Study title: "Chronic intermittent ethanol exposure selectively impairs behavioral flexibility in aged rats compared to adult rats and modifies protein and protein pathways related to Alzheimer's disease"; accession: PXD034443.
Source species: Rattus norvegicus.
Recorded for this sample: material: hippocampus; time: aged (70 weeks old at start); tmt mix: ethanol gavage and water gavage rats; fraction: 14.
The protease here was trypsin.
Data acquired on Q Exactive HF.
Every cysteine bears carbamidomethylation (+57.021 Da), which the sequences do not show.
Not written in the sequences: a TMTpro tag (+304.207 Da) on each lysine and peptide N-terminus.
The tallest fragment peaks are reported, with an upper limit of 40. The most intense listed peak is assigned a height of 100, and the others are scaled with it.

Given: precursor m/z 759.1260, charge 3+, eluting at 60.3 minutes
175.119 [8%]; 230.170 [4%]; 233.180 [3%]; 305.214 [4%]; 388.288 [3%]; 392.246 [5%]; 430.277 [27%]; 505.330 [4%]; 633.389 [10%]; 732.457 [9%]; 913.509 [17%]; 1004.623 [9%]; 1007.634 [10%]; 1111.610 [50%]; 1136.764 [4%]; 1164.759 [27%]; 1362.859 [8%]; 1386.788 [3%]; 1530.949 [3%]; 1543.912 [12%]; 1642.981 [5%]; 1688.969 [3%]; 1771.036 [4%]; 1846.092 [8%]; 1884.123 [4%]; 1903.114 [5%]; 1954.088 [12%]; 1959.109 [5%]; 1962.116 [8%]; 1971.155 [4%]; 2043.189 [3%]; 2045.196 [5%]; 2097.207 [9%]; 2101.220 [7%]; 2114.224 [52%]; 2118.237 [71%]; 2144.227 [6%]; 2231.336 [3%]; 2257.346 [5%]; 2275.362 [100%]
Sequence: SLQVKPTPALSDGVVR
Est. probability: 0.99
Modified residues: only the fixed ones
Chemical formula: C89[13C]14H177N23[15N]4O29
Theoretical neutral mass: 2274.3557 Da
Bonds covered: 10 of 15
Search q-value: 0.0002
Protein match: G-rich sequence factor 1 (Grsf1, A0A8I6G4I5)
Position in protein: 383-398
Neutral mass: 2274.356 Da
Annotated peaks:
175.119 y1
305.214 cleaved tag
392.246 b1
430.277 y4
505.330 b2
633.389 b3
732.457 b4
913.509 y9
1111.610 y11
1136.764 a5
1164.759 b5
1362.859 b7
1530.949 b9
1543.912 y12
1642.981 y13
1771.036 y14
1846.092 b12
1884.123 y15
1903.114 b13
2275.362 p